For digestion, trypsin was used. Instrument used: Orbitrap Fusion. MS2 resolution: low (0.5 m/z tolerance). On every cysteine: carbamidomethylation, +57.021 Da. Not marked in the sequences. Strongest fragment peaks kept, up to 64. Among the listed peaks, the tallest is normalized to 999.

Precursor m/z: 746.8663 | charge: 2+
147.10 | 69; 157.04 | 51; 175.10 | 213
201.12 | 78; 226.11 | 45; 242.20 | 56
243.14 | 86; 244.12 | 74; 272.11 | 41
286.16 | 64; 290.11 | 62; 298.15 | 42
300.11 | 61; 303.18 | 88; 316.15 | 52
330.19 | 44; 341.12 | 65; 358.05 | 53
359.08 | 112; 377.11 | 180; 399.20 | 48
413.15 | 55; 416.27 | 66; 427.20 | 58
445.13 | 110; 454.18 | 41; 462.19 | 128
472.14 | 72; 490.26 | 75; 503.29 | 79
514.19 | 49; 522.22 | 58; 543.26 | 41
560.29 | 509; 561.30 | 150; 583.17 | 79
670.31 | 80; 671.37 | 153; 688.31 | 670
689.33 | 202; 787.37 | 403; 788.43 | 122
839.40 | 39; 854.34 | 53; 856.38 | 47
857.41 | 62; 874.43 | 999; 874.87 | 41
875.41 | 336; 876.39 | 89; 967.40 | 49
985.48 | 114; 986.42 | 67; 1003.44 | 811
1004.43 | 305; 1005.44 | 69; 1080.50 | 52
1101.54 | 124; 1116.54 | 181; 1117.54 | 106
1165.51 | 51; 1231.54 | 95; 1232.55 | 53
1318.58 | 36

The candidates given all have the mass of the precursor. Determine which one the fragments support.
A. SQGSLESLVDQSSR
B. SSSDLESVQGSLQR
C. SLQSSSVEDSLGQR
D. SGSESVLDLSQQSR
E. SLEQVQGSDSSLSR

B
b and y ions matched in the spectrum: 4 for A, 14 for B, 9 for C, 3 for D and 6 for E.

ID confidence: 99%
Identified fragments: 147.10: a2, 175.10: y1 or b2, 286.16: y2-NH3, 303.18: y2, 359.08: b4-H2O, 377.11: b4, 399.20: y3-NH3, 416.27: y3, 462.19: a5, 472.14: b5-H2O, 490.26: b5, 503.29: y4, 543.26: y5-NH3, 560.29: y5, 561.30: y5 M+1, 670.31: y6-H2O, 671.37: y6-NH3, 688.31: y6, 689.33: y6 M+1, 787.37: y7, 788.43: y7 M+1, 856.38: y8-H2O, 857.41: y8-NH3, 874.43: y8, 985.48: y9-H2O, 1003.44: y9, 1004.43: y9 M+1, 1116.54: y10, 1117.54: y10 M+1, 1231.54: y11, 1232.55: y11 M+1